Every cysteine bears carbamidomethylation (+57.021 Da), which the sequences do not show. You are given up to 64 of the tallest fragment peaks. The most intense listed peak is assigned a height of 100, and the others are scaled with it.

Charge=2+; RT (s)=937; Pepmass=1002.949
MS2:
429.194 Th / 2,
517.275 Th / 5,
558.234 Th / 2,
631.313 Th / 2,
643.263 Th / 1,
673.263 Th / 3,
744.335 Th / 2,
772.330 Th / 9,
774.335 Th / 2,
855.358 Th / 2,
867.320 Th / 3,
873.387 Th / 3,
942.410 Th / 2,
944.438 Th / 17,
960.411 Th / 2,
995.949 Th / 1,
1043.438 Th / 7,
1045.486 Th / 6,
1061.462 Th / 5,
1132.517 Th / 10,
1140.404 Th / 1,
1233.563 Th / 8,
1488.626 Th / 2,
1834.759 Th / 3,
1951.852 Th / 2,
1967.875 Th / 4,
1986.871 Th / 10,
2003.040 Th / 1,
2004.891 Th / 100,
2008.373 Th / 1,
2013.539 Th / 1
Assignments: 517.275 y5; 631.313 y6 +N; 944.438 y9 +PES; 1045.486 y10 +T; 1132.517 y11 +S; 1233.563 y12 +T; 429.194 b4; 558.234 b5 +E; 673.263 b6 +D; 772.330 b7 +V; 873.387 b8 +T; 960.411 b9 +S; 1061.462 b10 +T; 1488.626 b14; 942.410 b9-18; 1043.438 b10-18; 744.335 a7; 2004.891 precursor
Match: AVEEEDVTSTPESNPTGSR, confident
Theoretical neutral mass: 2003.8920 Da | Matched intensity: 84% | Source protein: Uncharacterized protein (PDIGIT_LOCUS11693, A0A9W4UQM0) | Residues: 175-193 | Measured neutral mass: 2003.883 Da

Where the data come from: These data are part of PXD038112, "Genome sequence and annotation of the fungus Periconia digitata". Biological source: Periconia digitata. The sample: strain: Y3 (CNCM I-4278); material: mycelium. Enzyme used for proteolysis: trypsin. Data were collected on timsTOF Pro.